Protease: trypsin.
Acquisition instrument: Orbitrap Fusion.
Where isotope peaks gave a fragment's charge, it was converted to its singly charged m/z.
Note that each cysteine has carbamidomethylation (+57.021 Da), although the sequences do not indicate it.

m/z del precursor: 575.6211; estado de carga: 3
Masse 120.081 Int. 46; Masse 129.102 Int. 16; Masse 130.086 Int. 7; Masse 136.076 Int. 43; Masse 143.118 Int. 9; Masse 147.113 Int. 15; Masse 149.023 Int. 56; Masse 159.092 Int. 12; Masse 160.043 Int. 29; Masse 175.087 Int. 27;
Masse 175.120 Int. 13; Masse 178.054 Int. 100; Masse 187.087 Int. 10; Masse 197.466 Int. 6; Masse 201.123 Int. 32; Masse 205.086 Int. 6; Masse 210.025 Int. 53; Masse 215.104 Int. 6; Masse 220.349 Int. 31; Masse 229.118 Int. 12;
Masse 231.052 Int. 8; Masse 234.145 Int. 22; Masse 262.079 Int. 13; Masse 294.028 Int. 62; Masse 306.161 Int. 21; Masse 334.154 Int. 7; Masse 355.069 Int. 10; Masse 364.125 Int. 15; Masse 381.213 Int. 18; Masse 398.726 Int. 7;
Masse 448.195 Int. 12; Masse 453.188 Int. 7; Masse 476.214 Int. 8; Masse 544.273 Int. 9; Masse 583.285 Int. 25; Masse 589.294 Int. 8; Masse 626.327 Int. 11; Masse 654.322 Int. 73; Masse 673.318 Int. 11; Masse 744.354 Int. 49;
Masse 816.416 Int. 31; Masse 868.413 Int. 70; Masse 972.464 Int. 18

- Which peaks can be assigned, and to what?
  imm. F: 120.081
y1-H2O: 129.102
y1-NH3: 130.086
imm. Y: 136.076
y1: 147.113
y2: 234.145
y3: 381.213
y4: 544.273
b5: 583.285
a6: 626.327
b6: 654.322
y5: 673.318
y6: 744.354
b8: 868.413
y8: 972.464

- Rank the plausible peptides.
  AREPEAVDIAEYFSK
Match confidence: near certain
Not ruled out: none in contention

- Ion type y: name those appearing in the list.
  y1, y2, y3, y4, y5, y6 and y8.

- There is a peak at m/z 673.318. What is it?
  The peak at m/z 673.318 is assigned to y5, which represents the last 5 residues (EYFSK), charge 1+.

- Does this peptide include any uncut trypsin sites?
  Cleavage was missed after R2, for a total of 1.